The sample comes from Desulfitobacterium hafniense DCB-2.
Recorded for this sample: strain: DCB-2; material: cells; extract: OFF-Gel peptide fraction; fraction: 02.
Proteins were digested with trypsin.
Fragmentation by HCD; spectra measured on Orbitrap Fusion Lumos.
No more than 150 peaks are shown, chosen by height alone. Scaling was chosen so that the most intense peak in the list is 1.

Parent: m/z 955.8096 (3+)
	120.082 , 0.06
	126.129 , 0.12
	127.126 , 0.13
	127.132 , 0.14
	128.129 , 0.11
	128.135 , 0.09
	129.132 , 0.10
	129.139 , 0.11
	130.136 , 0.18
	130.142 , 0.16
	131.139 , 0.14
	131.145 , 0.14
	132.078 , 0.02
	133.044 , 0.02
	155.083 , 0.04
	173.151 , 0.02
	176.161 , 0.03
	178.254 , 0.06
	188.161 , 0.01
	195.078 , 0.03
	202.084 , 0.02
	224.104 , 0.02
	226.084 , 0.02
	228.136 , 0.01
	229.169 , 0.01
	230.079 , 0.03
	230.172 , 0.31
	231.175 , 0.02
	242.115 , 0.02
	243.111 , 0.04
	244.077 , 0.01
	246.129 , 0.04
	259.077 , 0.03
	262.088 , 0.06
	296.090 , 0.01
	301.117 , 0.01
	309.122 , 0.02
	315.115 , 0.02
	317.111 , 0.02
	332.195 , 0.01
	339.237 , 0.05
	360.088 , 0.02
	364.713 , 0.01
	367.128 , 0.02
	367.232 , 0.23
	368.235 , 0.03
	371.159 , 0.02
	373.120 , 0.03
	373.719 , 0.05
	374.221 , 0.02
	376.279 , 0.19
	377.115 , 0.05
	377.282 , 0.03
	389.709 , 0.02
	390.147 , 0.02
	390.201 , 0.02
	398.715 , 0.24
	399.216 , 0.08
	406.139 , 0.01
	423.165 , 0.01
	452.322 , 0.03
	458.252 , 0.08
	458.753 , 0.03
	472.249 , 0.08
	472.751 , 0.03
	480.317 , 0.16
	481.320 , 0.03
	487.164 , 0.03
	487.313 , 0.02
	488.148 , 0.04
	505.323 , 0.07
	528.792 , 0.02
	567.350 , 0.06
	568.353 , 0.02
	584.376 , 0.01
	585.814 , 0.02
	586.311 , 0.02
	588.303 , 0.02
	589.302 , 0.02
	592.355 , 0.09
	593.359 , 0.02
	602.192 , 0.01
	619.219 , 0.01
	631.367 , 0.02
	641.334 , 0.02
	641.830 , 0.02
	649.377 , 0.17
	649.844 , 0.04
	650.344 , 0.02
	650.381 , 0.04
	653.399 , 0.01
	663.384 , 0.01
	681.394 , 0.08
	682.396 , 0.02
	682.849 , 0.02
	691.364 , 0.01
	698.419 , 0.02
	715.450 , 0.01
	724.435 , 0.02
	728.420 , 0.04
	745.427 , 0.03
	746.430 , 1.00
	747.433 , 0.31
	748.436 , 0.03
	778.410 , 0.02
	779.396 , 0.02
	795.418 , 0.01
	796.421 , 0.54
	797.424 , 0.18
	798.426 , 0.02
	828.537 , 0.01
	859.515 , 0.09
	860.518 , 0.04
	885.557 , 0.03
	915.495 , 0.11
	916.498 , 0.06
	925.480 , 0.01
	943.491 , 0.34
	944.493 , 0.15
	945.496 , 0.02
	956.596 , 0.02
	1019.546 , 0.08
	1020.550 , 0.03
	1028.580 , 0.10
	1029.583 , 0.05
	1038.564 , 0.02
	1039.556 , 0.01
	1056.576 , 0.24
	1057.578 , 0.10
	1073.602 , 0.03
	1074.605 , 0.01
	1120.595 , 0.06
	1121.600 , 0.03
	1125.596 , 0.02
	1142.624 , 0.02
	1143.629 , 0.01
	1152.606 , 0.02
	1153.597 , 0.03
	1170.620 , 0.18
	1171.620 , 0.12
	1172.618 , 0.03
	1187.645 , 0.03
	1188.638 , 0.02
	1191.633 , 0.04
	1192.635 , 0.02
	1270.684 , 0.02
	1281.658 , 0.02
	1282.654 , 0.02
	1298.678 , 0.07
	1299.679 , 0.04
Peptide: [TMT6plex]-HLSNDFLNQM[Oxidation]NDATC[Carbamidomethyl]LPGSEK[TMT6plex]
Match confidence: 0.99
Chemical formula: C115[13C]8H195N31[15N]2O41S2; Monoisotopic mass: 2864.3839 Da; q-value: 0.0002; Protein: Hydrogenase expression/formation protein HypE (Dhaf_3633, B8FQW3); Organism: Desulfitobacterium hafniense; Order not fixed by the main ion series: M10-D12
Assignments: imm(F) = 120.082; reporter ion = 126.129; reporter ion = 127.126; reporter ion = 127.132; reporter ion = 128.129; reporter ion = 128.135; reporter ion = 129.132; reporter ion = 129.139; reporter ion = 130.136; reporter ion = 130.142; reporter ion = 131.139; reporter ion = 131.145; imm(C(cam)) = 133.044; int(PG) = 155.083; int(SN) = 202.084; int(PGS-H2O) = 224.104; int(LN) = 228.136; int(ND) = 230.079; intact tag = 230.172; intact tag isotope = 231.175; int(PGS) = 242.115; int(NQ) = 243.111; int(M[Oxidation]N) = 262.088; int(NDA) = 301.117; int(SND) = 317.111; b4-H2O++ = 332.195; a1 = 339.237; y5-H2O++ = 364.713; b1 = 367.232; b1 isotope = 368.235; int(PGSE) = 371.159; y5++ = 373.719; y5++ isotope = 374.221; y1 = 376.279; int(M[Oxidation]ND) = 377.115; y1 isotope = 377.282; b5-H2O++ = 389.709; int(NQM[Oxidation]) = 390.147; b5-NH3++ = 390.201; b5++ = 398.715; b5++ isotope = 399.216; a2 = 452.322; b6++ = 472.249; b6++ isotope = 472.751; b2 = 480.317; b2 isotope = 481.320; y2-H2O = 487.313; y2 = 505.323; b7++ = 528.792; b3 = 567.350; b3 isotope = 568.353; b8++ = 585.814; b8++ isotope = 586.311; y3 = 592.355; y3 isotope = 593.359; y4-H2O = 631.367; b9-NH3++ = 641.334; b9-NH3++ isotope = 641.830; y4 = 649.377; b9++ = 649.844; b9++ isotope = 650.344; y4 isotope = 650.381; a4 = 653.399; b4-H2O = 663.384; b4 = 681.394; b4 isotope = 682.396; y5-H2O = 728.420; y5 = 746.430; y5 isotope = 747.433; y5 2nd isotope = 748.436; b5-H2O = 778.410; b5-NH3 = 779.396; b5 = 796.421; b5 isotope = 797.424; b5 2nd isotope = 798.426; y6 = 859.515; y6 isotope = 860.518; a6 = 915.495; a6 isotope = 916.498; b6-H2O = 925.480; b6 = 943.491; b6 isotope = 944.493; b6 2nd isotope = 945.496; y7 = 1019.546; y7 isotope = 1020.550; a7 = 1028.580; a7 isotope = 1029.583; b7-H2O = 1038.564; b7 = 1056.576; b7 isotope = 1057.578; y8 = 1120.595; y8 isotope = 1121.600; a8 = 1142.624; a8 isotope = 1143.629; b8-H2O = 1152.606; b8-NH3 = 1153.597; b8 = 1170.620; b8 isotope = 1171.620; b8 2nd isotope = 1172.618; y9 = 1191.633; y9 isotope = 1192.635; a9 = 1270.684; b9-NH3 = 1281.658; b9-NH3 isotope = 1282.654; b9 = 1298.678; b9 isotope = 1299.679